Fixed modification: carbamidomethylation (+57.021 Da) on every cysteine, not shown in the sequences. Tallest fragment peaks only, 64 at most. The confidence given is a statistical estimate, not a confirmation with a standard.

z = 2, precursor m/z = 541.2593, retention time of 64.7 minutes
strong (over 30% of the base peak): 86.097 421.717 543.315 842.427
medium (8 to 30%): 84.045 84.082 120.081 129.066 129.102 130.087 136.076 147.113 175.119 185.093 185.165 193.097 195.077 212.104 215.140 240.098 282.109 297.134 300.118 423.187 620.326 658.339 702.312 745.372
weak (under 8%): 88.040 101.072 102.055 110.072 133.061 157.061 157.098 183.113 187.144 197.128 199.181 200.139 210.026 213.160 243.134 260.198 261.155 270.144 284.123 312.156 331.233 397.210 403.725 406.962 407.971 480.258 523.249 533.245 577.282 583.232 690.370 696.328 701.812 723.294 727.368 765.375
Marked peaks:
147.113 y1
260.198 y2
331.233 y3
543.315 y5
658.339 y6
745.372 y7
842.427 y8
421.717 y8^2
240.098 b2
129.102 y1-18
130.087 y1-17
727.368 y7-18
84.045 a1
212.104 a2
157.098 internal PS-28
185.093 internal PS
282.109 internal PSD-18
284.123 internal PDA
300.118 internal PSD
397.210 internal PDAL
583.232 internal PSDPDA
84.082 K-17 immonium
86.097 L/I immonium
88.040 D immonium
101.072 Q immonium
Candidate: [Gln->pyro-Glu]-QQPSDPDALK
Certainty: 90%
Not ruled out: -
Mods: cyclisation to pyroglutamate on the N-terminus
Theoretical neutral mass: 1080.5088 Da
Bond coverage: 7 of 9
Protein's organism: Saccharomyces cerevisiae
Residues the ladder does not order: Q1-Q2, P6-D7

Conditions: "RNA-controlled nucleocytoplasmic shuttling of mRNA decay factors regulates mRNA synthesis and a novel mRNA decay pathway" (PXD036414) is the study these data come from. Species of origin: Saccharomyces cerevisiae. Experimental condition: treatment: anti-FLAG pull-down (bait Xrn1-FLAG); extract: SDS-PAGE in-gel tryptic digest. Proteolysis was carried out with trypsin. Instrument = Q Exactive; fragmentation = HCD.